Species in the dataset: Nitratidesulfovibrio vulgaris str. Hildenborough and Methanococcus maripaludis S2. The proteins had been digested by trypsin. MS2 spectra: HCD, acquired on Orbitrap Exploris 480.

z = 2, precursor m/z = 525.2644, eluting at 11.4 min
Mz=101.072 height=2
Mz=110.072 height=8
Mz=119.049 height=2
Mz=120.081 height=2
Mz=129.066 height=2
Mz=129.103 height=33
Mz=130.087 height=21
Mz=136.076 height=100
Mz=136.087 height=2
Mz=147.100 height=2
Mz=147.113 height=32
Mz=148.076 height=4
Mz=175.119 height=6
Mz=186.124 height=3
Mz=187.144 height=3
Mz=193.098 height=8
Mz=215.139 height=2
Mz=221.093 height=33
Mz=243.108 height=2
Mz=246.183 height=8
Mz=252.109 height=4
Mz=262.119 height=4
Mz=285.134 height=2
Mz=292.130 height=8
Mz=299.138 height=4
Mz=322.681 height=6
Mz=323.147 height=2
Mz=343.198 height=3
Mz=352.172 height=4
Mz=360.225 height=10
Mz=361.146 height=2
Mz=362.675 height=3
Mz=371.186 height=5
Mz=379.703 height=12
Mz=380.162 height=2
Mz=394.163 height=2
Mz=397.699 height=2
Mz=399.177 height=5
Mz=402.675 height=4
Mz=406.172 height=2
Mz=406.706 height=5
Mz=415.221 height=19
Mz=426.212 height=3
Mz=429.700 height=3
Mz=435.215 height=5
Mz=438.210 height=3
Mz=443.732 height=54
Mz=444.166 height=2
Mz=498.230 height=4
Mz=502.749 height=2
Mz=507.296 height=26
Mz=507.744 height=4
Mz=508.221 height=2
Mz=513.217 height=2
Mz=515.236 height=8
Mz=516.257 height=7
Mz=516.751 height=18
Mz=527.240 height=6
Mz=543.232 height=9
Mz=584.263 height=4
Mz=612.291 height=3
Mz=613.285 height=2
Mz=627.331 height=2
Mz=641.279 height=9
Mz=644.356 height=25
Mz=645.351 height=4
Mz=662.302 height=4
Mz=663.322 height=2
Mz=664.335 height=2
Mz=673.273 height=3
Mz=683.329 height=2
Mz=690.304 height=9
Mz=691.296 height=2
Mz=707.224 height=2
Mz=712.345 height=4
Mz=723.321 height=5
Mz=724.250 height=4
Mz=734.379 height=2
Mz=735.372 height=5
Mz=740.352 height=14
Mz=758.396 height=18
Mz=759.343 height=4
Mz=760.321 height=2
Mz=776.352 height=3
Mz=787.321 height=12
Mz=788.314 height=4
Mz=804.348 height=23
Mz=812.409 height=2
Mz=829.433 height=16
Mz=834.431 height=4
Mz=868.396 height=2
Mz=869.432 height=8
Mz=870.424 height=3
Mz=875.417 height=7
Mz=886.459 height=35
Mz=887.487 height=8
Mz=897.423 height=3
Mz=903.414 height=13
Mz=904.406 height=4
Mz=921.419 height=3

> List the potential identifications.
1) YGANHFNVK | almost certain

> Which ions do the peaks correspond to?
101.072 -> internal GA-CO | 110.072 -> imm. H | 120.081 -> imm. F | 129.066 -> internal GA | 129.103 -> y1-H2O | 130.087 -> y1-NH3 | 136.076 -> imm. Y | 147.113 -> y1 | 193.098 -> a2 | 221.093 -> b2 | 243.108 -> internal GAN | 246.183 -> y2 | 252.109 -> internal NH | 262.119 -> internal FN | 285.134 -> internal HF | 292.130 -> b3 | 322.681 -> y5 2+ | 323.147 -> internal ANH | 343.198 -> y3-NH3 | 360.225 -> y3 | 371.186 -> y6-NH3 2+ | 379.703 -> y6 2+ | 394.163 -> b7-NH3 2+ | 399.177 -> internal NHF | 402.675 -> b7 2+ | 406.172 -> b4 | 406.706 -> y7-NH3 2+ | 415.221 -> y7 2+ | 435.215 -> y8-NH3 2+ | 443.732 -> y8 2+ | 507.296 -> y4 | 515.236 -> a5 | 516.257 -> parent-H2O 2+ | 516.751 -> parent-NH3 2+ | 543.232 -> b5 | 627.331 -> y5-NH3 | 644.356 -> y5 | 662.302 -> a6 | 673.273 -> b6-NH3 | 690.304 -> b6 | 758.396 -> y6 | 776.352 -> a7 | 787.321 -> b7-NH3 | 804.348 -> b7 | 812.409 -> y7-NH3 | 829.433 -> y7 | 869.432 -> y8-NH3 | 875.417 -> a8 | 886.459 -> y8 | 903.414 -> b8

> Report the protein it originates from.
Formate acetyltransferase, putative (DVU_2272, Q729S7, Nitratidesulfovibrio vulgaris), residues 726 to 734.